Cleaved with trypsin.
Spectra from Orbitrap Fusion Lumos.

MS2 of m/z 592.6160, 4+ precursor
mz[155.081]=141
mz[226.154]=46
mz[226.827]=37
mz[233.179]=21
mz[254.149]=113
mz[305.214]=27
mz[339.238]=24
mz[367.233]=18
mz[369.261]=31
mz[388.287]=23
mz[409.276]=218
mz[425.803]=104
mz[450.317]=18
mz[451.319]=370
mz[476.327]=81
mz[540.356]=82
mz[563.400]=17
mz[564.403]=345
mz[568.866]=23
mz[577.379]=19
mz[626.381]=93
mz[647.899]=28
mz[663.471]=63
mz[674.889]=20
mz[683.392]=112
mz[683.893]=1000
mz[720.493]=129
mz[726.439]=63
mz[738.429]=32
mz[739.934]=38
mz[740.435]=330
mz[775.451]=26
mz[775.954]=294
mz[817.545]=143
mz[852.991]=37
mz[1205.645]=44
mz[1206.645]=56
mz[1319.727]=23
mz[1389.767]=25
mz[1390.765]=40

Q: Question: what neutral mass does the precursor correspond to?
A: Multiplying (m/z − 1.00728) by 4 gives a neutral mass of 2366.435 Da.

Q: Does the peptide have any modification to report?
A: Yes. The peptide carries the following: a TMTpro tag on the N-terminus, a TMTpro tag on K1 and a TMTpro tag on K14.

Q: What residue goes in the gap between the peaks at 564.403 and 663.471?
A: A residue mass of 99.068, that of valine (V), matches the observed gap of 99.068.

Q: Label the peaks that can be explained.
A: y1 +K(tmtpro) (451.319); y2 +L (564.403); y3 +V (663.471); y4 +G (720.493); y5 +P (817.545); y5^2+ (409.276); b1^2+ +(tmtpro)-K(tmtpro) (369.261); b2^2+ +I (425.803); b3^2+ +T (476.327); b4^2+ +Q (540.356); b5^2+ +G (568.866); b6^2+ +D (626.381); b7^2+ +D (683.893); b8^2+ +L (740.435); b9^2+ +A (775.954); b11^2+ +PG (852.991); b7-H2O^2+ (674.889); internal PG (155.081); internal PGV (254.149); internal PGVL (367.233); tag ion (305.214)

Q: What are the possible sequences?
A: (tmtpro)-K(tmtpro)ITQGDDLAPGVLK(tmtpro)
Confidence: high
Lower-ranked matches: nothing close

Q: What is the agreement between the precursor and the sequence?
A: With a calculated m/z of 592.6161, the error comes to -0.2 ppm.

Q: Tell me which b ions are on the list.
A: b1, b2, b3, b4, b5, b6, b7, b8, b9 and b11.

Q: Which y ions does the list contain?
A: y1, y2, y3, y4 and y5.